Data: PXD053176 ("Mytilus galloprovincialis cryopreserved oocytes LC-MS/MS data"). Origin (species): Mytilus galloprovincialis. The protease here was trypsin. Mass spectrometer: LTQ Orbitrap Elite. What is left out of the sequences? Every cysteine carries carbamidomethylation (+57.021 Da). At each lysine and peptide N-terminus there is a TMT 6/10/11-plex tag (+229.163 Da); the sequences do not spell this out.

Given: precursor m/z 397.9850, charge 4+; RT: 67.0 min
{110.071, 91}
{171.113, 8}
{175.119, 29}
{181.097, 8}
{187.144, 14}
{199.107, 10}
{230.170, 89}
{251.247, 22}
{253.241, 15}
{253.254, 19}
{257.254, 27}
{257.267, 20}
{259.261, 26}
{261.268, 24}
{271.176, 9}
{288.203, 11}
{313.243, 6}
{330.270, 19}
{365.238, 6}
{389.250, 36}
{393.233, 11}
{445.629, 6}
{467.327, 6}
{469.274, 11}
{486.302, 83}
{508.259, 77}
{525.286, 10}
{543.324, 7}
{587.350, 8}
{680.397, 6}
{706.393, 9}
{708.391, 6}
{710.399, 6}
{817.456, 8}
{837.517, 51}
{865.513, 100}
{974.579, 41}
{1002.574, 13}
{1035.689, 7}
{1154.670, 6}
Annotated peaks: 175.119 is y1, 288.203 is y2, 389.250 is y3, 486.302 is y4, 587.350 is y5, 393.233 is b1, 508.259 is b2, 865.513 is b3, 1002.574 is b4, 271.176 is y2-NH3, 469.274 is y4-NH3, 706.393 is y6-H2O, 365.238 is a1, 837.517 is a3, 974.579 is a4, 171.113 is internal TP-CO, 181.097 is internal TP-H2O, 199.107 is internal TP, 110.071 is imm H, 230.170 is cleaved tag
Top candidate: YDKHTPTIR (near certain)
Modifications: only the fixed ones
Elemental formula: C66[13C]8H119N17[15N]2O19
Monoisotopic mass: 1587.9139 Da
Mass error: -1.9 ppm
Backbone bonds with an ion: 8 of 8
Measured neutral mass: 1587.911 Da
Residues whose order the peaks leave open: none